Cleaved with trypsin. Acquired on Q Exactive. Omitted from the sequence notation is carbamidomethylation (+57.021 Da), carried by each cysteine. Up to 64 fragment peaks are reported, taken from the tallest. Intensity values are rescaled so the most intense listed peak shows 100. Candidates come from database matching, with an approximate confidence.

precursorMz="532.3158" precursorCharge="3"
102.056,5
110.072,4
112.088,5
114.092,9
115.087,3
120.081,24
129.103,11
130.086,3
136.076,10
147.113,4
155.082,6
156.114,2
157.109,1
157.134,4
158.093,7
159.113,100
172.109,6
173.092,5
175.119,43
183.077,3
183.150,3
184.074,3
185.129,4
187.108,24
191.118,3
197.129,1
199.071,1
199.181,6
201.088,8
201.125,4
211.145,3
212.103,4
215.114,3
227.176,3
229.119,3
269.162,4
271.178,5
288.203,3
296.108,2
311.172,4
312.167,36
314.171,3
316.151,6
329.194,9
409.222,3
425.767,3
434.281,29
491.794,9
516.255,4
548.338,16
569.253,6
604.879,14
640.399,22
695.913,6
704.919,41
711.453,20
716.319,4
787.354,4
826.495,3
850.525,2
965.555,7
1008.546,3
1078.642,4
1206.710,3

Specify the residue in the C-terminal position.
It is arginine (R).

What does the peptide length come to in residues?
Number of residues: 14.

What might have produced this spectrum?
SVEALLDRPNVILR
Confidence in the match: 0.99

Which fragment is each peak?
y1 175.119
y2 288.203
y6 711.453
y7++ 434.281
y8++ 491.794
y9++ 548.338
y10++ 604.879
y11++ 640.399
y12++ 704.919
b2 187.108
b3 316.151
y1-H2O 157.109
y1-NH3 158.093
y2-NH3 271.178
y7-NH3 850.525
y7-NH3++ 425.767
y8-NH3 965.555
y9-NH3 1078.642
y12-H2O++ 695.913
a2 159.113
internal AL-CO 157.134
internal EA-CO 173.092
internal EA-H2O 183.077
internal AL 185.129
internal LL-CO 199.181
internal EA 201.088
internal VE-CO 201.125
internal PN 212.103
internal LL 227.176
internal VE 229.119
internal PNV 311.172
internal EAL 314.171
E immonium 102.056
R-NH3 immonium 112.088

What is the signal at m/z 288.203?
The peak at m/z 288.203 is the ion y2, which here means the last 2 residues (LR), charge 1+.

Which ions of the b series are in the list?
b2 and b3.

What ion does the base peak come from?
mz=159.113; ion=a2; description=the first 2 residues (SV), charge 1+, minus CO